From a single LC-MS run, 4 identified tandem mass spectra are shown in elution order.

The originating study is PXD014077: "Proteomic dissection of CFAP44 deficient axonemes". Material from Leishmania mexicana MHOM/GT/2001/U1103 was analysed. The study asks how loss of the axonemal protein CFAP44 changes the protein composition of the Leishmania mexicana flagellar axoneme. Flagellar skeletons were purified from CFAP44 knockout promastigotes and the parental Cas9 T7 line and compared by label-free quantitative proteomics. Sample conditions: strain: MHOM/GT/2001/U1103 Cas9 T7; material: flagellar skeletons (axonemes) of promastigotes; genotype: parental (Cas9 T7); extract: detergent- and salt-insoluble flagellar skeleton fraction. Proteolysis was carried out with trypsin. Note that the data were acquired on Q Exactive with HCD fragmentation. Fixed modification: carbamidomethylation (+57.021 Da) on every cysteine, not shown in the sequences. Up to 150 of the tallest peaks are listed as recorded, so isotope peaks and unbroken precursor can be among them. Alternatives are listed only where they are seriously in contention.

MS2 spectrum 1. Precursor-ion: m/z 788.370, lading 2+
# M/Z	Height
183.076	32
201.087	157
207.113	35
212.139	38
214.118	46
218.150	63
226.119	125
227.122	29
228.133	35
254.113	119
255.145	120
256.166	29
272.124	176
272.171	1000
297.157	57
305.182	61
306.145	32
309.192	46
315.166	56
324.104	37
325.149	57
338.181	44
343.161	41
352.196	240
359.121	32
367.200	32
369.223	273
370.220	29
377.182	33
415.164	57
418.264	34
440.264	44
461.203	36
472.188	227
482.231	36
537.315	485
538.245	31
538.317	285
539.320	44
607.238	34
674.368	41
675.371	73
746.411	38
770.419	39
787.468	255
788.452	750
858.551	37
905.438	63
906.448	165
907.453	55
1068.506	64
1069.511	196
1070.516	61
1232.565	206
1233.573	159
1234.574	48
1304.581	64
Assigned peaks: 183.08 is b2-H2O+ | 201.09 is b2+ | 214.12 is internal AAA | 254.11 is b3-H2O+ | 255.15 is y2-NH3+ | 272.12 is b3+ | 272.17 is y2+ | 306.15 is internal AAY | 315.17 is a4+ | 324.10 is internal YC | 325.15 is b4-H2O+ | 343.16 is b4+ | 352.20 is y3-NH3+ | 369.22 is y3+ | 377.18 is internal AAAY | 440.26 is y4+ | 537.32 is y5+ | 538.32 is y5+ 13C | 539.32 is y5+ 13C2 | 674.37 is y6+ | 675.37 is y6+ 13C | 905.44 is y8+ | 906.45 is y8+ 13C | 907.45 is y8+ 13C2 | 1068.51 is y9+ | 1069.51 is y9+ 13C | 1070.52 is y9+ 13C2
Candidates, best first: {"EAAAYYCAHPAPPR selected as M+2": "99%"}
Species: Leishmania mexicana
Residues whose order the peaks leave open: E1-A2, C7-A8, P13-R14

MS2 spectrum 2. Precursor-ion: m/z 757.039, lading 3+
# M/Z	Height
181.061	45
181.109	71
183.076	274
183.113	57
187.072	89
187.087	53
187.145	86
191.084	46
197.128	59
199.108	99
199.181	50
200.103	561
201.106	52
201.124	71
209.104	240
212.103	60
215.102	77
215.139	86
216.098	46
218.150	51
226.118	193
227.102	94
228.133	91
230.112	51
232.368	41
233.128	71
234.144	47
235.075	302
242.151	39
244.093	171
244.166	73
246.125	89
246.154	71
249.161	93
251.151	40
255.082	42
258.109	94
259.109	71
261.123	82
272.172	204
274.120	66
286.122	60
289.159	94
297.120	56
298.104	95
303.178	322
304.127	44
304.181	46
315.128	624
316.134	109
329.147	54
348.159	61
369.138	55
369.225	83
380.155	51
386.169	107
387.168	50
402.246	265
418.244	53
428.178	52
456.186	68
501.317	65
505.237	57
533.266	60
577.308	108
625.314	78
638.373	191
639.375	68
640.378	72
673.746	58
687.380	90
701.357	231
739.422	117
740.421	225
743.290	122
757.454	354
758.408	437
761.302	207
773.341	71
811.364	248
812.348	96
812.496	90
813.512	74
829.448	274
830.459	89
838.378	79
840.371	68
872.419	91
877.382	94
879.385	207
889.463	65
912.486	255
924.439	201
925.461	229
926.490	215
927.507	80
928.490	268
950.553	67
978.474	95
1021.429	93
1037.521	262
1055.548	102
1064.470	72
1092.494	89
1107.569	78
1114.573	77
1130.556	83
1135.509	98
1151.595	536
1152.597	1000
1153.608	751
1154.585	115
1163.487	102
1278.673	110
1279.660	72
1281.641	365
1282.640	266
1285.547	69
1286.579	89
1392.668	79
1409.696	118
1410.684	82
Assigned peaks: 183.08 is b2-NH3+ | 200.10 is b2+ | 201.11 is b2+ 13C | 228.13 is internal VGA | 246.15 is y2+ | 297.12 is b3-H2O+ | 298.10 is b3-NH3+ | 303.18 is y3+ | 304.18 is y3+ 13C | 315.13 is b3+ | 316.13 is b3+ 13C | 369.14 is b4-NH3+ | 386.17 is b4+ | 402.25 is y4+ | 501.32 is y5+ | 638.37 is y6+ | 639.38 is y6+ 13C | 640.38 is y6+ 13C2 | 739.42 is y7+ | 740.42 is y7+ 13C | 840.37 is b8-H2O+ | 1037.52 is y9-NH3+ | 1151.60 is y10+ | 1152.60 is y10+ 13C | 1153.61 is y10+ 13C2
Candidates, best first: {"AQDAQASWQEPEWTHVVGAR selected as M+3": "85%", "something else": "15%"}
Species: Leishmania mexicana
Residues whose order the peaks leave open: A1-Q2, Q5-E10, P11-W13, A19-R20

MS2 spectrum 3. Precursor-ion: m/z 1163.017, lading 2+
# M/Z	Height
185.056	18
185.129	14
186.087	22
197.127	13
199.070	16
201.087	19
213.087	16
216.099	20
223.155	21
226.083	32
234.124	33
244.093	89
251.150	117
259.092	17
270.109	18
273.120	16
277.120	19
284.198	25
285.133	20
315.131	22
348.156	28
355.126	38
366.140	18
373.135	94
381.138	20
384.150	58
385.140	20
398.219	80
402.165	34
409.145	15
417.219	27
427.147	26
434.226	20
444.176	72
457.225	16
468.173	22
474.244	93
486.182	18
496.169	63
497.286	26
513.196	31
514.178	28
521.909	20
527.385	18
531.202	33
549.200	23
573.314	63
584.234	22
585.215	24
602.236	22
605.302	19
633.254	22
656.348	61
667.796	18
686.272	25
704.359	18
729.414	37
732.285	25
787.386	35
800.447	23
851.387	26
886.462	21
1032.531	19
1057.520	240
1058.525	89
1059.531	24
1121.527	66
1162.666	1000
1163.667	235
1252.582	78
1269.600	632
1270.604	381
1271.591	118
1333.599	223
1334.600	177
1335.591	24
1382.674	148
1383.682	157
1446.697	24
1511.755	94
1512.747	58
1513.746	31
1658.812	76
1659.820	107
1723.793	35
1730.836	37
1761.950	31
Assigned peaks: 270.11 is internal PDG | 273.12 is b3+ | 315.13 is internal ANE | 348.16 is internal EAF | 355.13 is internal NEE-H2O | 373.14 is internal NEE | 384.15 is b4-H2O+ | 385.14 is b4-NH3+ | 402.17 is b4+ | 417.22 is y3+ | 444.18 is internal ANEE | 457.23 is y4-NH3+ | 474.24 is y4+ | 513.20 is b5-H2O+ | 514.18 is b5-NH3+ | 531.20 is b5+ | 573.31 is y5+ | 584.23 is b6-H2O+ | 585.22 is b6-NH3+ | 602.24 is b6+ | 704.36 is y6+ | 732.29 is b7-NH3+ | 787.39 is y7-CH4SO+ | 851.39 is y7+ | 886.46 is y8-CH4SO+ | 1057.52 is y10-CH4SO+ | 1058.53 is y10-CH4SO+ 13C | 1059.53 is y10-CH4SO+ 13C2 | 1121.53 is y10+ | 1269.60 is y12-CH4SO+ | 1270.60 is y12-CH4SO+ 13C | 1333.60 is y12+ | 1334.60 is y12+ 13C | 1446.70 is y13+
Candidates, best first: {"SANEEAFELPDGNVM(ox)MVGNQR selected as M+1": "90%", "SANEEAFELPDGNVMM(ox)VGNQR selected as M+1": "5%"}
Localization is not certain.
Species: Leishmania mexicana
Residues whose order the peaks leave open: S1-N3, F7-E8, P10-D11, G12-V14, N19-R21

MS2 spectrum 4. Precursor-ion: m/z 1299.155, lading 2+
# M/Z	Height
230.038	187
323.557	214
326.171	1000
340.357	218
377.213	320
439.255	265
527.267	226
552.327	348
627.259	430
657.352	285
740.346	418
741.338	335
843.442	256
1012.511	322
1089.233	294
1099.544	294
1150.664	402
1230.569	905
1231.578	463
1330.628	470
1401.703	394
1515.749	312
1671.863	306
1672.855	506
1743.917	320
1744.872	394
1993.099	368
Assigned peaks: 326.17 is internal PVE | 377.21 is y3+ | 439.26 is internal PVEI | 627.26 is b6+ | 740.35 is b7+ | 1012.51 is y9+ | 1099.54 is y10+ | 1230.57 is y11+ | 1231.58 is y11+ 13C | 1671.86 is y16+ | 1672.86 is y16+ 13C
Candidates, best first: {"DADPVEILASALAVMSGYTSNITTR selected as M+2": "90%"}
Species: Leishmania mexicana
Residues whose order the peaks leave open: D1-E6, L8-A9, S10-V14, G17-I22, T23-R25